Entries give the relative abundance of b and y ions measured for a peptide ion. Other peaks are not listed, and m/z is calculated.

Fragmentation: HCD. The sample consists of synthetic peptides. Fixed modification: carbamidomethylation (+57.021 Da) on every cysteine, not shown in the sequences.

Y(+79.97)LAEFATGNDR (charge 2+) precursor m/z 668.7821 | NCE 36
175.1190,36 [y(1)]
290.1459,5 [y(2)]
357.1210,70 [b(2)]
404.1888,4 [y(3)]
428.1581,20 [b(3)]
461.2103,30 [y(4)]
557.2007,5 [b(4)]
562.2579,53 [y(5)]
633.2951,77 [y(6)]
780.3635,100 [y(7)]
909.4061,59 [y(8)]
980.4432,78 [y(9)]
1093.5272,4 [y(10)]

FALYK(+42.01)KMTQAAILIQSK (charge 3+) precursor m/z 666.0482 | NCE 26
219.1128,53 [b(2)]
332.1969,10 [b(3)]
362.2034,11 [y(3)]
475.2875,32 [y(4)]
588.3715,37 [y(5)]
612.8259,8 [b(10)++]
648.3445,24 [b(11)++]
701.4556,43 [y(6)]
751.4421,56 [y(13)++]
772.4927,40 [y(7)]
832.9738,99 [y(14)++]
843.5298,39 [y(8)]
889.5159,100 [y(15)++]
925.0344,35 [y(16)++]
971.5884,9 [y(9)]
1153.6074,7 [b(9)]

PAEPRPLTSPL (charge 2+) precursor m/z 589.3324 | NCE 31
132.1019,2 [y(1)]
169.0972,27 [b(2)]
229.1547,100 [y(2)]
298.1397,16 [b(3)]
316.1867,11 [y(3)]
431.7427,3 [b(8)++]
475.2587,9 [b(9)++]
523.7851,4 [b(10)++]
551.2936,4 [b(5)]
761.4304,6 [b(7)]
862.4781,19 [b(8)]
880.5251,56 [y(8)]
949.5101,69 [b(9)]
1009.5677,19 [y(9)]
1080.6047,22 [y(10)]

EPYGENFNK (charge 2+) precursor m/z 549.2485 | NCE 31
147.1128,38 [y(1)]
227.1026,5 [b(2)]
261.1557,31 [y(2)]
408.2242,20 [y(3)]
436.2009,23 [y(7)++]
484.7273,19 [y(8)++]
522.2671,51 [y(4)]
651.3097,20 [y(5)]
708.3311,100 [y(6)]
871.3945,59 [y(7)]

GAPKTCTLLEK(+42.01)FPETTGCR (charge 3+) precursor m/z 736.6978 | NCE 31
175.1190,4 [y(1)]
335.1496,1 [y(2)]
354.2136,1 [b(4)]
392.1711,3 [y(3)]
410.6845,20 [y(7)++]
484.2187,4 [y(8)++]
493.2188,5 [y(4)]
594.2664,17 [y(5)]
621.3315,1 [b(11)++]
716.3396,3 [b(7)]
723.3090,9 [y(6)]
820.3618,100 [y(7)]
829.4236,8 [b(8)]
942.5077,7 [b(9)]
967.4302,23 [y(8)]
1071.5503,10 [b(10)]
1137.5358,6 [y(9)]
1241.6559,4 [b(11)]
1266.5784,4 [y(10)]
1388.7242,3 [b(12)]

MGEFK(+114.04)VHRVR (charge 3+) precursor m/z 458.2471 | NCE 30
175.1190,3 [y(1)]
189.0692,3 [b(2)]
318.1118,1 [b(3)]
333.7115,2 [y(5)++]
354.1627,1 [b(5)++]
454.7805,4 [y(6)++]
528.3147,15 [y(7)++]
592.8360,16 [y(8)++]
621.3467,100 [y(9)++]

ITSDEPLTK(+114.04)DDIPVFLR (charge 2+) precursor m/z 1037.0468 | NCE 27
175.1190,7 [y(1)]
215.1390,6 [b(2)]
288.2030,7 [y(2)]
417.1980,6 [b(4)]
435.2714,11 [y(3)]
534.3398,2 [y(4)]
546.2406,14 [b(5)]
631.3926,79 [y(5)]
643.2933,8 [b(6)]
659.3617,6 [y(10)++]
744.4767,20 [y(6)]
756.3774,8 [b(7)]
764.4301,100 [y(12)++]
828.9514,11 [y(13)++]
857.4251,5 [b(8)]
859.5036,12 [y(7)]
886.4649,4 [y(14)++]
929.9809,17 [y(15)++]
974.5306,32 [y(8)]
980.5048,20 [y(16)++]
1099.5630,8 [b(9)]
1214.5900,5 [b(10)]
1216.6685,22 [y(9)]
1317.7162,30 [y(10)]
1329.6168,7 [b(11)]
1430.8002,7 [y(11)]
1442.7009,17 [b(12)]
1527.8529,48 [y(12)]
1638.8221,3 [b(14)]
1656.8955,3 [y(13)]

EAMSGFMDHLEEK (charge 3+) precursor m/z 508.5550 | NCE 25
147.1128,2 [y(1)]
201.0870,4 [b(2)]
276.1554,6 [y(2)]
328.1741,1 [y(5)++]
385.6876,1 [y(6)++]
405.1980,2 [y(3)]
451.2078,9 [y(7)++]
518.2820,2 [y(4)]
524.7421,12 [y(8)++]
553.2527,50 [y(9)++]
596.7688,100 [y(10)++]
655.3409,3 [y(5)]
662.2890,23 [y(11)++]
697.8076,2 [y(12)++]
770.3679,5 [y(6)]
901.4084,5 [y(7)]

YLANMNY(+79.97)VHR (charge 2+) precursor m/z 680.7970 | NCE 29
175.1190,24 [y(1)]
277.1547,84 [b(2)]
312.1779,23 [y(2)]
348.1918,18 [b(3)]
384.6631,2 [y(5)++]
411.2463,18 [y(3)]
450.1833,14 [y(6)++]
462.2347,9 [b(4)]
507.2048,27 [y(7)++]
542.7233,61 [y(8)++]
593.2752,5 [b(5)]
599.2654,25 [y(9)++]
654.2759,25 [y(4)]
768.3188,73 [y(5)]
899.3594,50 [y(6)]
950.3478,1 [b(7)]
1013.4023,58 [y(7)]
1049.4161,2 [b(8)]
1084.4393,100 [y(8)]
1186.4751,2 [b(9)]
1197.5234,4 [y(9)]

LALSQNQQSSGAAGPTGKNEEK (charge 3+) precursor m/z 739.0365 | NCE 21
147.1128,1 [y(1)]
185.1284,38 [b(2)]
276.1554,5 [y(2)]
298.2125,27 [b(3)]
385.2445,11 [b(4)]
451.7325,3 [y(8)++]
480.2433,4 [y(9)++]
513.3031,9 [b(5)]
515.7618,4 [y(10)++]
579.7911,3 [y(12)++]
623.3071,5 [y(13)++]
627.3461,4 [b(6)]
666.8231,13 [y(14)++]
730.8524,23 [y(15)++]
755.4046,3 [b(7)]
794.8817,16 [y(16)++]
851.9032,52 [y(17)++]
902.4578,4 [y(8)]
915.9325,34 [y(18)++]
959.4485,100 [y(19)++]
970.4952,5 [b(9)]
1015.9905,34 [y(20)++]
1034.9983,3 [b(21)++]
1051.5090,8 [y(21)++]